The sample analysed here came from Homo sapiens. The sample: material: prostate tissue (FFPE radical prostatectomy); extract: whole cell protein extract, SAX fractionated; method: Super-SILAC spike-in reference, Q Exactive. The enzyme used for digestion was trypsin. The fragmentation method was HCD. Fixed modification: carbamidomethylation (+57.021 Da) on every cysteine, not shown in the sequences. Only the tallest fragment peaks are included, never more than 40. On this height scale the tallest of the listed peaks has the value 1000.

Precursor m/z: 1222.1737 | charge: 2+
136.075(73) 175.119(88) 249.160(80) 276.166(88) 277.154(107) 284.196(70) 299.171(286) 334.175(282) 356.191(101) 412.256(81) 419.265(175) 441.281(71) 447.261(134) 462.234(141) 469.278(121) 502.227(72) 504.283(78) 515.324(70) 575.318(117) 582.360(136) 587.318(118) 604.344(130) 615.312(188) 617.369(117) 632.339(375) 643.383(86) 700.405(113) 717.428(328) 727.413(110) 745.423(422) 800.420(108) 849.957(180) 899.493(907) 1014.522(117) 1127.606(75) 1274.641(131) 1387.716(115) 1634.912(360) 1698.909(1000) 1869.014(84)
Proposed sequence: LYGIQGIPTLIM[+15.9949]LDPQGEVITR
P(correct): 0.99
Elemental formula: C110H183N27O33S; Bonds covered: 13 of 21; Protein: Nucleoredoxin (NXN, Q6DKJ4); Location: 269-290; Species: Homo sapiens; Precursor neutral mass: 2442.333 Da; Residues whose order the peaks leave open: L1-Y2, P8-L10, P15-I20
Peak labels:
y15: 1698.909
y8: 899.493
b7: 745.423
b6: 632.339
y15-CH4SO: 1634.912
a7: 717.428
internal-GIQ: 299.171
b3: 334.175
b6-NH3: 615.312
y15++: 849.957
a4: 419.265
internal-YGIQ: 462.234
b4: 447.261
y11: 1274.641
a6: 604.344
b5: 575.318
y9: 1014.522
y12: 1387.716
b7-H2O: 727.413
b2: 277.154
internal-GIQG: 356.191
y1: 175.119
y2: 276.166
y17: 1869.014
internal-IQGI: 412.256
a2: 249.160
y10: 1127.606
Y immonium: 136.075